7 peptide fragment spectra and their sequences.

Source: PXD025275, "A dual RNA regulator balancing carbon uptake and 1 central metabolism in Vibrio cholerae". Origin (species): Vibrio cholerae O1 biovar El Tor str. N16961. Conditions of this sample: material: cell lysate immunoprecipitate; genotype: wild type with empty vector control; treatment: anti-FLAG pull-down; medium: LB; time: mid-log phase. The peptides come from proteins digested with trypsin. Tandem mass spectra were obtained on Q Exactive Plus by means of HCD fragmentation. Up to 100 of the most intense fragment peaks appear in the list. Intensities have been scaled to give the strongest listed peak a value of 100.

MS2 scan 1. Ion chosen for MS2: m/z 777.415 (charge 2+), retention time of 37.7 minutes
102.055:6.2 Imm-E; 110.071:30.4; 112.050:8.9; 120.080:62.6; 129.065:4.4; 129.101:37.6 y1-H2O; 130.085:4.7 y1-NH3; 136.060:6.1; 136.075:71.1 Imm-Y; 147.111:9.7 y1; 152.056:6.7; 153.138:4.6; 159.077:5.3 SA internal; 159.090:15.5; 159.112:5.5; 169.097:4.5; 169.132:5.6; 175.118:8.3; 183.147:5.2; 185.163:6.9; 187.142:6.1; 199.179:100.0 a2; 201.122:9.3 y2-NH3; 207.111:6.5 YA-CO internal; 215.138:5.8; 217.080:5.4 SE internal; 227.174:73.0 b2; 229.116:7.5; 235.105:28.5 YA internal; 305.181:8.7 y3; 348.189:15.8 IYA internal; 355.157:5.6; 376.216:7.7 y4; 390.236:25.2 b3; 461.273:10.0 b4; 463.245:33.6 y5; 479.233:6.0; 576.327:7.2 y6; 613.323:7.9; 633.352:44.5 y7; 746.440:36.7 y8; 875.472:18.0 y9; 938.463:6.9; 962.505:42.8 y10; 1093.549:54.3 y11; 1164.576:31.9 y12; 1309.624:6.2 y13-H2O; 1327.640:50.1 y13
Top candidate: IIYAMSELGLSASAK (99%)
Calculated mass: 1552.8171 Da | Cleavages seen: 12 of 14 | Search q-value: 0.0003 | From protein: DNA topoisomerase 4 subunit A (parC, Q9KPE0)

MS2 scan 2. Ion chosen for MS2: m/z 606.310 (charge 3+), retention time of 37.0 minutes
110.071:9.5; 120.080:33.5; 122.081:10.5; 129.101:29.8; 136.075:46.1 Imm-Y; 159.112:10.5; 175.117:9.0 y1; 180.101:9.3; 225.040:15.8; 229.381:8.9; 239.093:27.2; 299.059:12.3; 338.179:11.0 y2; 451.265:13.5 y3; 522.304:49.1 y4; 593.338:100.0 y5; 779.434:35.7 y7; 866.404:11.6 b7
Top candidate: YVLM[Oxidation]VEDTASVAALYR (90%)
Calculated mass: 1815.9077 Da | Cleavages seen: 7 of 15 | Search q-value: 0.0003 | From protein: Regulatory protein LuxO (luxO, A0A0H5VZM1)

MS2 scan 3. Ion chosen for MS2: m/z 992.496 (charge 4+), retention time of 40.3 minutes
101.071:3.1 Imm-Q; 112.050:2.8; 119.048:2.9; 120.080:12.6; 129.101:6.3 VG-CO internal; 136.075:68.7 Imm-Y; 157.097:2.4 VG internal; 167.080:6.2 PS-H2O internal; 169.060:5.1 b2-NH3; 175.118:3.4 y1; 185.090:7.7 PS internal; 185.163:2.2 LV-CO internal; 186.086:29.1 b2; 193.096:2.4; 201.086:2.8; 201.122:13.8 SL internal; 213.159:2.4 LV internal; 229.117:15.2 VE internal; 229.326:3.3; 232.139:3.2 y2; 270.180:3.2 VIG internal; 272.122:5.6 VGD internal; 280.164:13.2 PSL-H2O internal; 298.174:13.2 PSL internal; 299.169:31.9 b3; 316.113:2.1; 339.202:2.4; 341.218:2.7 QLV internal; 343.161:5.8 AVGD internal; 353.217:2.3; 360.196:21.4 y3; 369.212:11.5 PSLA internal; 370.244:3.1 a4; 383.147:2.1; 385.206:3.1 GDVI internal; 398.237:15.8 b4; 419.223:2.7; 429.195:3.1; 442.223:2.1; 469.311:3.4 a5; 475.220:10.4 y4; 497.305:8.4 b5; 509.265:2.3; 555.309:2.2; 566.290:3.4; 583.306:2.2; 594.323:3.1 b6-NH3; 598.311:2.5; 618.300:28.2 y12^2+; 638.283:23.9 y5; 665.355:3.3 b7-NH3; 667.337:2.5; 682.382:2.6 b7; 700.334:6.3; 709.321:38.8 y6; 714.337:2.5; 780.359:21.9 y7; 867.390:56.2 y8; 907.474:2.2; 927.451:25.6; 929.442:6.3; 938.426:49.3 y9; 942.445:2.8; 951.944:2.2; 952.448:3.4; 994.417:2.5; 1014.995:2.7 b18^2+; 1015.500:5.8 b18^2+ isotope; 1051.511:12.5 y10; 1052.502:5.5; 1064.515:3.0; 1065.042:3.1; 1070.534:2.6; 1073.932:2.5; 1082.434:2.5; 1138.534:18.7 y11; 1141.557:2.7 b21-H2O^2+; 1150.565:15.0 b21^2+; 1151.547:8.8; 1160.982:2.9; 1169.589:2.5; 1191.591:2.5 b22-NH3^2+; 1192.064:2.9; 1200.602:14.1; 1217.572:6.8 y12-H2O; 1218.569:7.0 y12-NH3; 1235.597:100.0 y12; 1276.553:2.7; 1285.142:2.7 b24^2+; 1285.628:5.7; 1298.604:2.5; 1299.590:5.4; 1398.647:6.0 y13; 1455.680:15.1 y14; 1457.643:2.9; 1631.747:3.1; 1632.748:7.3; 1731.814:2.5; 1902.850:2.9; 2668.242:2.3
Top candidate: GQLVVNANYQTQVEHIYAVGDVIGYPSLASAAYDQGR (99%)
Calculated mass: 3965.9548 Da | Cleavages seen: 21 of 36 | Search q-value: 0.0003 | From protein: Soluble pyridine nucleotide transhydrogenase (sthA, P50529)

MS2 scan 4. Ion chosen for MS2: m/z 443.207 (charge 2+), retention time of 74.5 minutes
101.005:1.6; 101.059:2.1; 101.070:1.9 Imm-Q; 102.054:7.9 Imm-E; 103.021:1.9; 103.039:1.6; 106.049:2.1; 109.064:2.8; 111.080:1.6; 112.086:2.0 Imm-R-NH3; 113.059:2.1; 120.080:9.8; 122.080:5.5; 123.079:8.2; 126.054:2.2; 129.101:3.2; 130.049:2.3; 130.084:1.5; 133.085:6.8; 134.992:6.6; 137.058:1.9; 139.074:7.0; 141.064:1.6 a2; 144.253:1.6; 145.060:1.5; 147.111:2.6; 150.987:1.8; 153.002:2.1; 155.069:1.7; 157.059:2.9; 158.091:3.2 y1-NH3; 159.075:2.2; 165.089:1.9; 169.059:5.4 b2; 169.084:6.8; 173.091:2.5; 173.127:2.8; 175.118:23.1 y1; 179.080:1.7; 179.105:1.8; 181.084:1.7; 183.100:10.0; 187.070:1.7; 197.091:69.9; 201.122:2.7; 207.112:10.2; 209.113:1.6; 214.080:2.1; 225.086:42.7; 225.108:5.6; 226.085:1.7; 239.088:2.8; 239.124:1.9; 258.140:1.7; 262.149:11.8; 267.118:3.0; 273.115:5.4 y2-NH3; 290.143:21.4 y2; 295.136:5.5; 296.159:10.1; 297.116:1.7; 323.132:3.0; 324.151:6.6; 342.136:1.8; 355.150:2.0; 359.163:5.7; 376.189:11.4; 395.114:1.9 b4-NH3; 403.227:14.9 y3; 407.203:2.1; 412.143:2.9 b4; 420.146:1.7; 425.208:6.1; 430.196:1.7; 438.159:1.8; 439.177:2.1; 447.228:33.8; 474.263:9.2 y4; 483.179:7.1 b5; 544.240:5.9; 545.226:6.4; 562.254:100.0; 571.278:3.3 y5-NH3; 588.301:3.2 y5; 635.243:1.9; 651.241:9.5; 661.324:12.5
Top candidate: [Gln->pyro-Glu]-QGENAIDR (99%)
Calculated mass: 884.3988 Da | Cleavages seen: 6 of 7 | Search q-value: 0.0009 | From protein: P-type Zn(2+) transporter (VC_1033, Q9KT72)

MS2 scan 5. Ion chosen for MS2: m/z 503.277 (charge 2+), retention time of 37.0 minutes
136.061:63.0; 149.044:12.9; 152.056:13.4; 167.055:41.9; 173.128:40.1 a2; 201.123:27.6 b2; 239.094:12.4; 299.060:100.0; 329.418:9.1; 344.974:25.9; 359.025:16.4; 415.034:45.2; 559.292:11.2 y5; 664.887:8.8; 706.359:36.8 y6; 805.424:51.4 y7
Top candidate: TVVFAQNAR (90%)
Calculated mass: 1004.5403 Da | Cleavages seen: 3 of 8 | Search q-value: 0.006 | From protein: ParB family protein (VC_A1114, Q9KKJ3)

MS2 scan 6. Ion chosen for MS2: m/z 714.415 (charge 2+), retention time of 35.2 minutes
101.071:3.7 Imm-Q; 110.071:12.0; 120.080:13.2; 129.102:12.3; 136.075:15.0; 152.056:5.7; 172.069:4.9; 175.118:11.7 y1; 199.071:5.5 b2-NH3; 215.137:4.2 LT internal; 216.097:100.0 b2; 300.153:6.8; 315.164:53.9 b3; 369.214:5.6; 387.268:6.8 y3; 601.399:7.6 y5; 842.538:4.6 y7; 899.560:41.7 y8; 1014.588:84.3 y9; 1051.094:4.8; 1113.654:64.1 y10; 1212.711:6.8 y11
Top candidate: TNVVDGQLTIIVR (99%)
Calculated mass: 1426.8144 Da | Cleavages seen: 8 of 12 | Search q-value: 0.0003 | From protein: Chemotaxis protein CheA (VC_2063, Q9KQD7)

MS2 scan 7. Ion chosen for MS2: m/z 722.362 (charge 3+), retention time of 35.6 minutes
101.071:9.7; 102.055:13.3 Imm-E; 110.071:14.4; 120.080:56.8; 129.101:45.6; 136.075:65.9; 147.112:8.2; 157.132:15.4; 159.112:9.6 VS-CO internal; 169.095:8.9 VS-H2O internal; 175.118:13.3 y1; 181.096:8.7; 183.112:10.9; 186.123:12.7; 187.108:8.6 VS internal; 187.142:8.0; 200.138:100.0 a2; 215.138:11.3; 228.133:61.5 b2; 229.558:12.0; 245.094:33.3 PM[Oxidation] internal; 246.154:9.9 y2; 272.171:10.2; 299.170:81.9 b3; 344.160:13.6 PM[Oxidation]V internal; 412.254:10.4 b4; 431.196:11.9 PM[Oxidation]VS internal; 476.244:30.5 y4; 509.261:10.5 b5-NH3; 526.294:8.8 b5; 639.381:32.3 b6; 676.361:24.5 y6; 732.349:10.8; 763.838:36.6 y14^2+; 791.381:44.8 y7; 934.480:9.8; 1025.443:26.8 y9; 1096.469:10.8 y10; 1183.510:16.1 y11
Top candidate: NIALNIPM[Oxidation]VSASM[Oxidation]DTVTEAR (90%)
Calculated mass: 2164.0504 Da | Cleavages seen: 13 of 19 | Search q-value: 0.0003 | From protein: Inosine-5'-monophosphate dehydrogenase (guaB, Q9KTW3)